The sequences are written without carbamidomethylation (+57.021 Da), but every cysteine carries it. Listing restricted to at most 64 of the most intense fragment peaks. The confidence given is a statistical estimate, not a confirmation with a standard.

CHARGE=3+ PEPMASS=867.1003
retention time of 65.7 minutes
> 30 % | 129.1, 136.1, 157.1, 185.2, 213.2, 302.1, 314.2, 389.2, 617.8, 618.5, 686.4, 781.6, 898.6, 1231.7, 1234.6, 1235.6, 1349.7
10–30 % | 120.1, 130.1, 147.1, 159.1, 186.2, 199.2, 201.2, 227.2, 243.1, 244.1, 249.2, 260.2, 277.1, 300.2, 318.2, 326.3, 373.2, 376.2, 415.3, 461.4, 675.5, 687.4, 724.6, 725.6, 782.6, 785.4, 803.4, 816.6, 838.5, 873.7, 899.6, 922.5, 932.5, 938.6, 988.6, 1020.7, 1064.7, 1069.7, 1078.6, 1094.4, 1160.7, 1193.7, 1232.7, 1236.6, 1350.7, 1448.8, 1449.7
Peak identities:
376.2	y3
686.4	y5
785.4	y6
922.5	y7
1234.6	y10
617.8	y10²⁺
1349.7	y11
675.5	y11²⁺
1448.8	y12
781.6	y13²⁺
873.7	y15²⁺
988.6	y17²⁺
185.2	b2
314.2	b3
461.4	b4
157.1	a2 or y1-H2O
120.1	imm F
136.1	imm Y
687.4	y5+i
1235.6	y10+i
1350.7	y11+i
1449.7	y12+i
Rank 1: AIEFYTEAIIVDPTNHVFYSNR (very high, 99%)
Molecular formula: C120H175N29O36
Cleavages seen: 13 of 21
Species: Exaiptasia diaphana
Stretches of unproven order: A1-I2, T6-E7, A8-I9, P13-N15, F18-Y19, S20-R22

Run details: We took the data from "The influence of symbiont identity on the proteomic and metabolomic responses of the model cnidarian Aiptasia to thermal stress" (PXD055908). The sample derives from Exaiptasia diaphana. Conditions of this sample: material: host tissue fraction (symbionts removed). Protease used: trypsin. Measured on Orbitrap Fusion Lumos (HCD). Low-resolution MS/MS; allow 0.5 m/z on fragment masses.